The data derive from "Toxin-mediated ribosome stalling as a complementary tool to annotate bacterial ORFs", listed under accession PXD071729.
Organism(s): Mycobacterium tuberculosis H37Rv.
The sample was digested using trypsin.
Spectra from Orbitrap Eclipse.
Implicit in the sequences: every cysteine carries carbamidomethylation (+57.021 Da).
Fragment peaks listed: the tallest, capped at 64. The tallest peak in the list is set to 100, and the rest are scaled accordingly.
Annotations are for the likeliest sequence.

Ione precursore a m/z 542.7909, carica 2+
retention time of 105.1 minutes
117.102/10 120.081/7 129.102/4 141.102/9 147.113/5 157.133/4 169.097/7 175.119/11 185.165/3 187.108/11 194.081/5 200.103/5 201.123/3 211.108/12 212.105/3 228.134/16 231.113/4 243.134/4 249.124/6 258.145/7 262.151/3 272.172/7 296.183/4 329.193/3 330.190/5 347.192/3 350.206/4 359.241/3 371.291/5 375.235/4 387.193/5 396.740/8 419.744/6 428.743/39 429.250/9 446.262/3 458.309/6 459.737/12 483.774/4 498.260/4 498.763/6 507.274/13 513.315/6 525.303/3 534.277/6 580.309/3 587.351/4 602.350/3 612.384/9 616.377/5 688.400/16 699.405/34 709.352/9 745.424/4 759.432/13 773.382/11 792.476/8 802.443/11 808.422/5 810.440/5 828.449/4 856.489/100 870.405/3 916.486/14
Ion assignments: 175.119 y1+ +R | 262.151 y2+ +S | 375.235 y3+ +L | 616.377 y5+ +QI | 745.424 y6+ +E | 802.443 y7+ +G | 916.486 y8+ +N | 507.274 y9++ +P | 169.097 b2+ +AP | 498.763 y9-NH3++ | 141.102 a2+ | 534.277 prec-NH3++
Sequence: APNGEQILSR
Probability: 99%
Other contenders: n/a
Modifications: none
Calculated mass: 1083.5673 Da
Precursor error: -0.0 ppm
Bond coverage: 8 of 9
From protein: Possible penicillin-binding protein (Rv1730c, P71988)
Taxon: Mycobacterium tuberculosis
Residues whose order the peaks leave open: Q6-I7
Likely interfering peptide: VQPATEVIAR/2 at m/z 542.31, with 228.134 b2+ | 359.241 y3+ | 458.309 y4+ | 587.351 y5+ | 688.400 y6+ | 759.432 y7+ | 856.489 y8+